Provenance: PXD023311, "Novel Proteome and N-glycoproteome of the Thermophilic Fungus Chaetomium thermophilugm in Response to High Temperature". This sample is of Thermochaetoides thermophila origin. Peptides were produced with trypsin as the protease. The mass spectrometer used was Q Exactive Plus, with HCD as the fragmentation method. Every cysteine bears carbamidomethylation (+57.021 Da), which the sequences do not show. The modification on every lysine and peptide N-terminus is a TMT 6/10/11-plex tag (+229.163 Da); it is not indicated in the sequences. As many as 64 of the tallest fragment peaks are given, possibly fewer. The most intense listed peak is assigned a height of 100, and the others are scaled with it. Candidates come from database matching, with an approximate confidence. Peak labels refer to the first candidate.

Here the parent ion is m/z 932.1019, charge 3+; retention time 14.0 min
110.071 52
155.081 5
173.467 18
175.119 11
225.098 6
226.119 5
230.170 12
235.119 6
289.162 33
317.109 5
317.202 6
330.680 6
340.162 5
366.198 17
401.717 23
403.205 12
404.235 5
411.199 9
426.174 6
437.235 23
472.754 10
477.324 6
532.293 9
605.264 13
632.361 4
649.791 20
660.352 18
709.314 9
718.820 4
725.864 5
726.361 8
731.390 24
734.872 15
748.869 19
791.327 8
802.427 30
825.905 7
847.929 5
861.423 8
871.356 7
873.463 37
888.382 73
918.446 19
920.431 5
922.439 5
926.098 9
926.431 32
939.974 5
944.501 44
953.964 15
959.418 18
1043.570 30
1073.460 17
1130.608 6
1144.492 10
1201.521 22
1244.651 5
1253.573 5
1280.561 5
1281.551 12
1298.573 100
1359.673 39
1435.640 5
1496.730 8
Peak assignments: 110.071 imm(H) | 155.081 int. PG | 175.119 y1 | 226.119 int. PGA | 230.170 whole tag | 235.119 int. HP | 289.162 y2 | 317.109 int. SND | 317.202 b1 | 340.162 int. PGAN | 403.205 y3 | 404.235 b2 | 411.199 int. PGANA | 532.293 b3 | 605.264 y5 | 632.361 a4 | 649.791 y13^2 | 660.352 b4 | 709.314 y14-H2O^2 | 731.390 b5 | 748.869 b13^2 | 791.327 y7 | 802.427 b6 | 825.905 b15^2 | 861.423 b16^2 | 871.356 y8-NH3 | 873.463 b7 | 888.382 y8 | 918.446 b17^2 | 926.098 p-H2O^3 | 926.431 p-NH3^3 | 944.501 b8 | 953.964 b18^2 | 959.418 y9 | 1043.570 b9 | 1073.460 y10 | 1130.608 b10 | 1144.492 y11 | 1201.521 y12 | 1244.651 b11 | 1253.573 b24^2 | 1280.561 y13-H2O | 1281.551 y13-NH3 | 1298.573 y13 | 1359.673 b12 | 1435.640 y14 | 1496.730 b13
Top candidate: SSQQAAAAVSNDHPGANAPGESN[+0.9840]NNR 90%
Modifications: deamidation on N23; Elemental formula: C108[13C]4H177N38[15N]O45; Theoretical neutral mass: 2793.2865 Da; Bond coverage: 23 of 25; From protein: EDC4-like protein pdc1 beta-propeller domain-containing protein (CTHT_0007720, G0RYS4); Position in protein: 1094-1119; Protein's organism: Chaetomium thermophilum